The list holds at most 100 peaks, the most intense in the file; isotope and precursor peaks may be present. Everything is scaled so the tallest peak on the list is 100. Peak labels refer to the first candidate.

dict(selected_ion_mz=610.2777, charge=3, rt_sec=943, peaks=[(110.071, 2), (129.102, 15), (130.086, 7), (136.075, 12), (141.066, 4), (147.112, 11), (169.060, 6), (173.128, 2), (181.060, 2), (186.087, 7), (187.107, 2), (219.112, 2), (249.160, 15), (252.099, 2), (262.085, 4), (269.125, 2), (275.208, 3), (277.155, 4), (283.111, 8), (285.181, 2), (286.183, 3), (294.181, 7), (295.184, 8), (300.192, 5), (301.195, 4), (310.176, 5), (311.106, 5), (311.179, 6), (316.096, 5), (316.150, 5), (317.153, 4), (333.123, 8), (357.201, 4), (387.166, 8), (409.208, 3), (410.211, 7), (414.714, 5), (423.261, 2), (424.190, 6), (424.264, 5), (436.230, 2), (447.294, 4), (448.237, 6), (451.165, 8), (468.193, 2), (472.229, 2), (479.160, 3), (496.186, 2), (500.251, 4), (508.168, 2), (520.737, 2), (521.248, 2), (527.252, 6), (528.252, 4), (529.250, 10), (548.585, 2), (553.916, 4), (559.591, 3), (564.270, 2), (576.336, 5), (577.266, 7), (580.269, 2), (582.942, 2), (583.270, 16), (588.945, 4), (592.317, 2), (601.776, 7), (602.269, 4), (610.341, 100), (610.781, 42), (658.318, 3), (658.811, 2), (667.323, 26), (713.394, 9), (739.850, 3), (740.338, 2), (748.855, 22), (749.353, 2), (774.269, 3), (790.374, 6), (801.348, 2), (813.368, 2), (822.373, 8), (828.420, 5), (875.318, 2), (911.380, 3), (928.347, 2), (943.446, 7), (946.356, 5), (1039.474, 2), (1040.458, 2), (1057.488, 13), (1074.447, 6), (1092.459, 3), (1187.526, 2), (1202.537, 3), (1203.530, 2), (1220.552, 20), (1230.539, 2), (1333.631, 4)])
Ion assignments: y11++ (667.323), y12++ (748.855), y10 (1220.552), int(YI-CO) (249.160), y1-H2O (129.102), y9 (1057.488), immonium Y (136.075), y1 (147.112), y9++ (529.250), y6 (713.394), b3 (333.123), y13++ (822.373), int(M[Oxidation]Y-CO) (283.111), b2 (186.087), y1-NH3 (130.086), y10-H2O++ (601.776), y8 (943.446), b2-NH3 (169.060), int(M[Oxidation]YI) (424.190), y13-CH4SO++ (790.374), b3-NH3 (316.096), y5 (576.336), y7++ (414.714), int(M[Oxidation]Y) (311.106), y7 (828.420), y10-NH3++ (602.269), y6++ (357.201), parent-CH4SO+++ (588.945), int(NM[Oxidation]) (262.085), int(YI) (277.155), y4 (447.294), y11 (1333.631), y11-H2O++ (658.318), b4-NH3 (479.160), y12-H2O++ (739.850), y2 (275.208), y10-H2O (1202.537), b3-CH4SO (269.125), y9-NH3++ (520.737), immonium H (110.071), b4 (496.186), y8++ (472.229), y12-NH3++ (740.338), y11-NH3++ (658.811), y9-H2O (1039.474), y9-NH3 (1040.458), y12++ 13C (749.353), a4 (468.193), int(YNDD) (508.168), y10-H2O 13C (1203.530), y13-H2O++ (813.368), y13+++ (548.585)
Likeliest peptide: ANM[Oxidation]YIYNDDHETAKK
Confidence: 0.99
Also possible: none close
PTMs: oxidation on M3
Elemental formula: C78H117N21O28S
Monoisotopic mass: 1827.8098 Da
Precursor error: +0.8 ppm
Bonds covered: 12 of 14
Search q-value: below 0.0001
Species: Pisum sativum
Precursor neutral mass: 1827.811 Da

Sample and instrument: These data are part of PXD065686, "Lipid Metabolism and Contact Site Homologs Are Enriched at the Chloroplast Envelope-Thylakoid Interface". The sample was obtained from Lathyrus oleraceus. Recorded for this sample: material: chloroplast membrane fraction; extract: sucrose gradient membrane fraction, in-gel tryptic digest. Proteolytic enzyme: trypsin. Data acquired on Orbitrap Eclipse.